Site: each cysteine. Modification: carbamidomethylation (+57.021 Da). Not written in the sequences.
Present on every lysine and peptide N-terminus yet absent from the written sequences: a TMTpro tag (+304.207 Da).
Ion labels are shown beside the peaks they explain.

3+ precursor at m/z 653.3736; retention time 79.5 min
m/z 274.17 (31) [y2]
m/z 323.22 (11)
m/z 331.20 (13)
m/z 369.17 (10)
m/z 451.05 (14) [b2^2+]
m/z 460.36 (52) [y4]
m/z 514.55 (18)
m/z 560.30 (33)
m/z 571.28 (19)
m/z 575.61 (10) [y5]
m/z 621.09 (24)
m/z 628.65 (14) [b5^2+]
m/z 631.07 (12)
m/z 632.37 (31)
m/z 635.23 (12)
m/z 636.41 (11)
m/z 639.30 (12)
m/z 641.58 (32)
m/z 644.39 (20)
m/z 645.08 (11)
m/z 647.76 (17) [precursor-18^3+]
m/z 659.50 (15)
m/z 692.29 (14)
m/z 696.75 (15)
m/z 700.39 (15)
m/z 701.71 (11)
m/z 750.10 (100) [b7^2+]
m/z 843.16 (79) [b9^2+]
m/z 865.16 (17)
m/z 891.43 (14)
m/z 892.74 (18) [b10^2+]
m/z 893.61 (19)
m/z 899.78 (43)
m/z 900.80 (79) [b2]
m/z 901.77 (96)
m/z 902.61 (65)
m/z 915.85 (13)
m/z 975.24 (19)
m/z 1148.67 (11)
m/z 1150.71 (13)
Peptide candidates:
#1 KYQINQN(deam)GEVR - high, 99%
Mass error: +5.7 ppm
Cleavages seen: 6 of 10
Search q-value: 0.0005
Order not fixed by the main ion series: K1-Y2, Q3-N5, G8-E9

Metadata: Sample organism: Homo sapiens. Recorded for this sample: strain: HEK293A; material: cells; extract: streptavidin pulldown of biotinylated proteins; multiplexed conditions: Galphaq(Q209L)-TurboID, Galphaq(wild type)-TurboID, TurboID-CaaX control. The peptides result from digestion with trypsin. MS instrument: Orbitrap Fusion | fragmentation: CID. Expect fragment mass errors of up to 0.5 m/z.